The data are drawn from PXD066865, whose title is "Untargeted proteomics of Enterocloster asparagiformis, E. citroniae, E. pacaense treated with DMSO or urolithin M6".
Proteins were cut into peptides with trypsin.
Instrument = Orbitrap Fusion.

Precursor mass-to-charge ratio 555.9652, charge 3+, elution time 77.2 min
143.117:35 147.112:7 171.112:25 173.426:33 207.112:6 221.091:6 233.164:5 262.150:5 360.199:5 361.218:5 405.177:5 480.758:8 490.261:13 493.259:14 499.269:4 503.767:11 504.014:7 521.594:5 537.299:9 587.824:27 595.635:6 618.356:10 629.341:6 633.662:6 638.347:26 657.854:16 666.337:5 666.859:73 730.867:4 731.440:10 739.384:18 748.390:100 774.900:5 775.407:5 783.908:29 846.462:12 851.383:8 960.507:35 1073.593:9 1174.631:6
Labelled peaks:
262.150 → y2 +SR
361.218 → y3 +V
490.261 → y4 +E
618.356 → y5 +K
731.440 → y6 +I
846.462 → y7 +D
960.507 → y8 +N
480.758 → y8++
1073.593 → y9 +I
537.299 → y9++
1174.631 → y10 +T
587.824 → y10++
638.347 → y11++ +T
666.859 → y12++ +G
748.390 → y13++ +Y
783.908 → y14++ +A
171.112 → b2 +VA
629.341 → y11-H2O++
657.854 → y12-H2O++
739.384 → y13-H2O++
774.900 → y14-H2O++
143.117 → a2
221.091 → int(YG)
775.407 → y14-H2O++ 13C
Hits:
1. VAYGTTINDIKEVSR (confident, 99%)
Mods: none; Molecular formula: C72H120N20O25; Monoisotopic mass: 1664.8733 Da; Matched intensity: 79%; Bonds covered: 13 of 14; Source protein: Carbohydrate diacid regulator (ABID13_000391, A0A3E2V2S2); Species: Enterocloster citroniae; Measured neutral mass: 1664.874 Da